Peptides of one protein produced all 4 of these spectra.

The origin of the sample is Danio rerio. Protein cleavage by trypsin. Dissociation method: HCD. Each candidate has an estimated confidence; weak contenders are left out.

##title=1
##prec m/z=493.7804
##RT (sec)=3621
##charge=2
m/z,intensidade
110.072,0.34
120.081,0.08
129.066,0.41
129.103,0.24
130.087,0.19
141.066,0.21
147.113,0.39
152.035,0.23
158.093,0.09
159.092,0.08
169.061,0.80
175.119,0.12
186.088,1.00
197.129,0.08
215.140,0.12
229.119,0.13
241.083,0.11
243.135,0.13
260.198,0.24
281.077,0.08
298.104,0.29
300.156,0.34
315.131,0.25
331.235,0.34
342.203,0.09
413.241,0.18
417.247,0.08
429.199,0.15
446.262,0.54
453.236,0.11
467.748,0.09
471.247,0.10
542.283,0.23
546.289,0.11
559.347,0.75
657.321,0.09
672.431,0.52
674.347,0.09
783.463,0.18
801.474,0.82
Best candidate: GQEIIDALK, probability 99%
Annotated peaks:
m/z 147.113: y1
m/z 260.198: y2
m/z 331.235: y3
m/z 446.262: y4
m/z 559.347: y5
m/z 672.431: y6
m/z 801.474: y7
m/z 186.088: b2
m/z 315.131: b3
m/z 129.103: y1-H2O
m/z 130.087: y1-NH3
m/z 783.463: y7-H2O
m/z 169.061: b2-NH3
m/z 298.104: b3-NH3
m/z 158.093: a2
m/z 215.140: int(EI-CO)
m/z 229.119: int(ID)
m/z 243.135: int(EI)
m/z 300.156: int(IDA)
m/z 342.203: int(IID)
m/z 413.241: int(IIDA)
m/z 471.247: int(EIID)

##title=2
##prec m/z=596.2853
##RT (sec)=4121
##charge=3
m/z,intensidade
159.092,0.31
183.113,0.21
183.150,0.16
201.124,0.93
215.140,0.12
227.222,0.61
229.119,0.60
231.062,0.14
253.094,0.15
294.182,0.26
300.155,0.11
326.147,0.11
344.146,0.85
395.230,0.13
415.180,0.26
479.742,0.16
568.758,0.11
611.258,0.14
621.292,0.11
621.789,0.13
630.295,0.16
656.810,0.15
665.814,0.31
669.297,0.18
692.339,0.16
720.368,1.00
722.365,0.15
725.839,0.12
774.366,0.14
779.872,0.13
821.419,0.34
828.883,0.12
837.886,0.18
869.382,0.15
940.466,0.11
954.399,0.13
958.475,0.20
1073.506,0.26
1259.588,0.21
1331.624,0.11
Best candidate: IDDIAWDHTPNNTFK, probability 99%
Annotated peaks:
m/z 294.182: y2
m/z 395.230: y3
m/z 720.368: y6
m/z 821.419: y7
m/z 958.475: y8
m/z 479.742: y8++
m/z 1073.506: y9
m/z 1259.588: y10
m/z 630.295: y10++
m/z 665.814: y11++
m/z 722.365: y12++
m/z 779.872: y13++
m/z 229.119: b2
m/z 344.146: b3
m/z 940.466: y8-H2O
m/z 621.292: y10-H2O++
m/z 621.789: y10-NH3++
m/z 656.810: y11-H2O++
m/z 201.124: a2
m/z 231.062: int(DD)
m/z 253.094: int(DH)
m/z 300.155: int(DIA)
m/z 326.147: int(PNN)
m/z 159.092: imm(W)

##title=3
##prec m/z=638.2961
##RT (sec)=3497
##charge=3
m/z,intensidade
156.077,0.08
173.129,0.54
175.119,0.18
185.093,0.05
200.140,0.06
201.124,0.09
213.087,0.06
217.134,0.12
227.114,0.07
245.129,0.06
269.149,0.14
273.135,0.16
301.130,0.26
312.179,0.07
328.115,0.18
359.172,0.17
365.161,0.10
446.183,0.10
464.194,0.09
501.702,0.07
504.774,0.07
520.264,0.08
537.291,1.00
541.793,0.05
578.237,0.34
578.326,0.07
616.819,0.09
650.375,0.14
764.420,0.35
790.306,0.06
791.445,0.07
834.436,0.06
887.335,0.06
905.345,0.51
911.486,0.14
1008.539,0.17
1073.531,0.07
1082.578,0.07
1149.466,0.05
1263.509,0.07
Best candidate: HYYNPDDPFNIPQHR, probability 99%
Annotated peaks:
m/z 175.119: y1
m/z 312.179: y2
m/z 537.291: y4
m/z 269.149: y4++
m/z 650.375: y5
m/z 764.420: y6
m/z 911.486: y7
m/z 1008.539: y8
m/z 504.774: y8++
m/z 301.130: b2
m/z 464.194: b3
m/z 578.237: b4
m/z 905.345: b7
m/z 501.702: b8++
m/z 1149.466: b9
m/z 1263.509: b10
m/z 520.264: y4-NH3
m/z 446.183: b3-H2O
m/z 887.335: b7-H2O
m/z 273.135: a2
m/z 185.093: int(PD-CO)
m/z 213.087: int(PD)
m/z 217.134: int(PF-CO)
m/z 245.129: int(PF)
m/z 328.115: int(PDD)
m/z 359.172: int(PFN)

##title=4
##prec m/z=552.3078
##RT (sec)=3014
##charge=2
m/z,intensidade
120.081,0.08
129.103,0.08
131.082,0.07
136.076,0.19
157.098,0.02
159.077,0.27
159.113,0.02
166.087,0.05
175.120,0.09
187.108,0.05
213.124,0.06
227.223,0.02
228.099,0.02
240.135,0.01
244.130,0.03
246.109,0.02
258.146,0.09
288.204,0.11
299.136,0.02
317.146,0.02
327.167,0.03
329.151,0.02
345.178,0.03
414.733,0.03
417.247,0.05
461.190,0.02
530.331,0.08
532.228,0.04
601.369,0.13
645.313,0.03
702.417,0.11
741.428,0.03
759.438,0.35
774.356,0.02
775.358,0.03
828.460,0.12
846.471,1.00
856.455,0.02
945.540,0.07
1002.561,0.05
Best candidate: TGVSGTAIELR, probability 99%
Annotated peaks:
m/z 175.120: y1
m/z 288.204: y2
m/z 417.247: y3
m/z 530.331: y4
m/z 601.369: y5
m/z 702.417: y6
m/z 759.438: y7
m/z 846.471: y8
m/z 945.540: y9
m/z 1002.561: y10
m/z 159.077: b2
m/z 258.146: b3
m/z 345.178: b4
m/z 741.428: y7-H2O
m/z 828.460: y8-H2O
m/z 414.733: y8-H2O++
m/z 240.135: b3-H2O
m/z 327.167: b4-H2O
m/z 131.082: a2
m/z 129.103: int(GV-CO)
m/z 157.098: int(GV)
m/z 159.113: int(VS-CO)
m/z 187.108: int(VS)
m/z 228.099: int(SGT-H2O)
m/z 244.130: int(GVS)
m/z 246.109: int(SGT)
m/z 317.146: int(SGTA)
Another precursor seems to contribute: AHHDAIEYF (2+), giving y1 166.087, y2 329.151, b4 461.190, b5 532.228, b6 645.313, b7 774.356

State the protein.
Piwi-like protein 1 (piwil1, Q8UVX0).

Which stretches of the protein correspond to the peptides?
TGVSGTAIELR (103-113), HYYNPDDPFNIPQHR (229-243), IDDIAWDHTPNNTFK (317-331), GQEIIDALK (665-673).

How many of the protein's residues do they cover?
In residues: 50 of 858, or 6%.